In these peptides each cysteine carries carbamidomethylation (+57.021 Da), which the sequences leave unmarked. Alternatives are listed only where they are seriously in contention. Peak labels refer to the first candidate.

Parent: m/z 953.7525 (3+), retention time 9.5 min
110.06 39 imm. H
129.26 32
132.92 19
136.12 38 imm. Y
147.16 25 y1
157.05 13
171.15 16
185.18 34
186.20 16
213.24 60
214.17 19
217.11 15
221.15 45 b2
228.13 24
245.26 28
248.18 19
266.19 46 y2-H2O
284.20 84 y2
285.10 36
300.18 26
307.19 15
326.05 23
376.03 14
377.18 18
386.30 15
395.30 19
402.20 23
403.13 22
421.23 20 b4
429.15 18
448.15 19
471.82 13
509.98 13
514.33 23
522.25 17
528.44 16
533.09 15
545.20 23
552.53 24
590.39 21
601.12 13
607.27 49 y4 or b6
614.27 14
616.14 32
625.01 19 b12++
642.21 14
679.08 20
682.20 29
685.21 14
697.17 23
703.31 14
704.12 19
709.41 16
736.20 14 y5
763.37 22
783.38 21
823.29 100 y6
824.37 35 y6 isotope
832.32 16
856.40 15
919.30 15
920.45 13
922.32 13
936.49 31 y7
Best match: YGISGEKDVSPDLSCADEISECYHK
Assignment confidence: very likely, 90%
Mods: only the fixed ones
Molecular formula: C120H183N31O46S2
Bonds covered: 8 of 24
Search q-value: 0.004
Stretches of unproven order: Y1-G2, I3-S4, G5-D12, L13-E18, E21-Y23

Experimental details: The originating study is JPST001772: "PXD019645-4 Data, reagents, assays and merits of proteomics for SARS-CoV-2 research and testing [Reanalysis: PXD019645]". Protein digestion was performed with trypsin. MS instrument: Orbitrap Fusion Lumos. The fragment scans are low resolution (about ±0.5 m/z).